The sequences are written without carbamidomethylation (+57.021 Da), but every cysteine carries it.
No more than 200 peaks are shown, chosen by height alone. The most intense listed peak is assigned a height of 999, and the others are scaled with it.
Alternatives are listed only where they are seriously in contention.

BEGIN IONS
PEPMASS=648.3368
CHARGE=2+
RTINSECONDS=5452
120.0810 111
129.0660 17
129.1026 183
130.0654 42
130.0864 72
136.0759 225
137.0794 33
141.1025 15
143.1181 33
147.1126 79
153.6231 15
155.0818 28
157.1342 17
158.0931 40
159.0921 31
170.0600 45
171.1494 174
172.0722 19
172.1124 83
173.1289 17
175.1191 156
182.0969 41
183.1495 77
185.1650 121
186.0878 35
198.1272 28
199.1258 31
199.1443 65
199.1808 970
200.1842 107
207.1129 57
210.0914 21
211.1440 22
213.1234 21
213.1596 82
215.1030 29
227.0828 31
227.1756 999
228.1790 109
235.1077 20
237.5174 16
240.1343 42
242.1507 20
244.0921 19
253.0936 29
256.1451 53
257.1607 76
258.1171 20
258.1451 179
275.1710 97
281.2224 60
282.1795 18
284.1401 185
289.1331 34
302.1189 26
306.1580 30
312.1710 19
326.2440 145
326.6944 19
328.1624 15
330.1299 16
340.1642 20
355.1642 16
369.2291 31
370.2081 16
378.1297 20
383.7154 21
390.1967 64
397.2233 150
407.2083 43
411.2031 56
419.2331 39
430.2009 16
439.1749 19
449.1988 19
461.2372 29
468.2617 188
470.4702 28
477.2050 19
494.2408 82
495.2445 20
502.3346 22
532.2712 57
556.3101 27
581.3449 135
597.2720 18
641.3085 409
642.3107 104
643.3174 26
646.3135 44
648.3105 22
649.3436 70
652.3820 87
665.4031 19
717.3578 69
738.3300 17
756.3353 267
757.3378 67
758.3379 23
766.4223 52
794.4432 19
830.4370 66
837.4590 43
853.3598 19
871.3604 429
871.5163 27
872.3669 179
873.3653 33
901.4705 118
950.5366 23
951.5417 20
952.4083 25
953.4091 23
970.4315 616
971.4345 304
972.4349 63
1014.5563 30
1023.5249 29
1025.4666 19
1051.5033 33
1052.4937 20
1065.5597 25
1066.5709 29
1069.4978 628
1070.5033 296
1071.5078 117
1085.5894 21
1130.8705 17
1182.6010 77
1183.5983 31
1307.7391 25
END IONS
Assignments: 175.12 [y1]; 306.16 [y2]; 407.21 [y3]; 494.24 [y4]; 641.31 [y5]; 756.34 [y6]; 871.36 [y7]; 970.43 [y8]; 1069.50 [y9]; 227.18 [b2]; 326.24 [b3]; 158.09 [y1-NH3]; 289.13 [y2-NH3]; 738.33 [y6-H2O]; 853.36 [y7-H2O]; 199.18 [a2]; 171.15 [int. VV-CO]; 185.17 [int. LV-CO]; 199.14 [int. VV]; 207.11 [int. FS-CO]; 213.16 [int. LV]; 215.10 [int. VD]; 235.11 [int. FS]; 330.13 [int. VDD]; 378.13 [int. DDF]; 120.08 [imm(F)]; 200.18 [a2+i]; 228.18 [b2+i]; 495.24 [y4+i]; 642.31 [y5+i]; 643.32 [y5+2i]; 757.34 [y6+i]; 758.34 [y6+2i]; 872.37 [y7+i]; 873.37 [y7+2i]; 971.43 [y8+i]; 972.43 [y8+2i]; 1070.50 [y9+i]; 1071.51 [y9+2i]
Assignment: ILVVDDFSTMR (prob. 99%)
Chemical formula: C57H94N14O18S | Matched intensity: 62% | Cleavages seen: 9 of 10 | Precursor neutral mass: 1294.659 Da | Stretches of unproven order: none

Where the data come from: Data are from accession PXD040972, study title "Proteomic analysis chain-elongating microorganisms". Sample details: organism: Clostridium kluyveri-dominated enrichment culture; material: cell pellet; medium: mineral medium. Enzymatic digestion was performed using trypsin. Instrument used: Q Exactive. Fragmentation used: HCD.